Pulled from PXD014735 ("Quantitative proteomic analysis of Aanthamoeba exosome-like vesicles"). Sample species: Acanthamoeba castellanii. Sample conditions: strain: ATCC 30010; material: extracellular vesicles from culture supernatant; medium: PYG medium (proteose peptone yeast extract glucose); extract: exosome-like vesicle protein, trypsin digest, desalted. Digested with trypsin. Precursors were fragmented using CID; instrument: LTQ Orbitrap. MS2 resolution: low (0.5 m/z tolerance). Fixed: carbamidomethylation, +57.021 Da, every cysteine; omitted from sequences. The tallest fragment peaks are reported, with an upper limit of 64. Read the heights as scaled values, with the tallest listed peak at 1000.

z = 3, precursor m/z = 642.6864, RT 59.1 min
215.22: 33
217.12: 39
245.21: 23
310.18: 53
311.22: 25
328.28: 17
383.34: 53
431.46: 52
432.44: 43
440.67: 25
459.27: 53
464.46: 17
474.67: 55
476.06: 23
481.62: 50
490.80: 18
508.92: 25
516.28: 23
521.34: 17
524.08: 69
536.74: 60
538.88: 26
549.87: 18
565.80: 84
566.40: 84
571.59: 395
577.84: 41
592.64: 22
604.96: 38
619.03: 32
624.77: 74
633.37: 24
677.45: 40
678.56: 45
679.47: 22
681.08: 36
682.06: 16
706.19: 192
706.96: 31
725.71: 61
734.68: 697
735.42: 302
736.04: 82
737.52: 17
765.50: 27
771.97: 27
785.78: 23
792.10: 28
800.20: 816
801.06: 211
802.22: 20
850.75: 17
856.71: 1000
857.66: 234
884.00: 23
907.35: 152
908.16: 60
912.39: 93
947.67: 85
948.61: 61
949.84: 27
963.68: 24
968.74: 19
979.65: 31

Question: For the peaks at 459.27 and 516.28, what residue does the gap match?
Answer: Gap 57.01: glycine (G), residue mass 57.02.

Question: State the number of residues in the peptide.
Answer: 18 residues long.

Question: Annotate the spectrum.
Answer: y4 = 566.40, y8 = 947.67, y9(2+) = 524.08, y10(2+) = 592.64, y12(2+) = 677.45, y13(2+) = 706.19, y14(2+) = 734.68, y15(2+) = 800.20, y16(2+) = 856.71, y16(3+) = 571.59, y17(2+) = 907.35, b2 = 215.22, b3 = 328.28, b4 = 459.27, b5 = 516.28, b10 = 979.65, b11(2+) = 538.88, b14(2+) = 681.08, y8 M+1 = 948.61

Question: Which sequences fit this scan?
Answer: ITIMGGAVHVPGNLFFPR
Confidence in the match: 99%

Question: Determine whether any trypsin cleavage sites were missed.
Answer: Count: 0.

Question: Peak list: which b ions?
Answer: b2, b3, b4, b5, b10, b11 and b14.

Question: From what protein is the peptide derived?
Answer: Inosineuridine preferring nucleoside hydrolase family protein (ACA1_101060, L8GG65), residues 173 to 190.

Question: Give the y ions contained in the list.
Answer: y4, y8, y9, y10, y12, y13, y14, y15, y16 and y17.